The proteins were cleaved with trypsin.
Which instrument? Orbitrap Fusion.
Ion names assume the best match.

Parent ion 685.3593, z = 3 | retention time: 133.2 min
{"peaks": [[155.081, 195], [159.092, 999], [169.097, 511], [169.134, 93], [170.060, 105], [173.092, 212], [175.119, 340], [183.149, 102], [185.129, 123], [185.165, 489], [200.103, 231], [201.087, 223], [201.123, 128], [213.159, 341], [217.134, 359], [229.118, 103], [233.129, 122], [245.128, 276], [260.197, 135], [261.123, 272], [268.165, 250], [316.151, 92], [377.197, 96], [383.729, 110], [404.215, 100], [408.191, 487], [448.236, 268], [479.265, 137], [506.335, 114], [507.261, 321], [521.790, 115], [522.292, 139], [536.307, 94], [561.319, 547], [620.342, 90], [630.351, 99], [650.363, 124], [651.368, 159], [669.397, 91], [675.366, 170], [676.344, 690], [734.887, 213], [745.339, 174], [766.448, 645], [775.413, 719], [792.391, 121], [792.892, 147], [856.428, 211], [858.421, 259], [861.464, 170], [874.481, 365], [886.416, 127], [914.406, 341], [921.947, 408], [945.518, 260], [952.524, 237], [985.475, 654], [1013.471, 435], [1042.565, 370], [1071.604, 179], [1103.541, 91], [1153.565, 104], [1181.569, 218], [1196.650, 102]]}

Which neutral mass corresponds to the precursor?
2053.056 Da; that is (m/z − 1.00728) times 3.

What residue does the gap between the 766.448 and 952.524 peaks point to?
The peaks are 186.076 apart, matching tryptophan (W) with residue mass 186.079.

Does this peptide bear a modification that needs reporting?
The answer is no.

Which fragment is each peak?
[(159.09, "immonium W"), (766.45, "y6"), (408.19, "int(PYF)"), (507.26, "int(PYFV)"), (858.42, "b8"), (952.52, "y7"), (201.09, "b2"), (173.09, "a2"), (745.34, "b7"), (260.20, "y2"), (506.34, "y4"), (383.73, "y6^2"), (1196.65, "y9"), (669.40, "y5"), (620.34, "int(PYFVI)")]

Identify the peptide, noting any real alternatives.
AEAEKDTLPFWPYFVIK 99%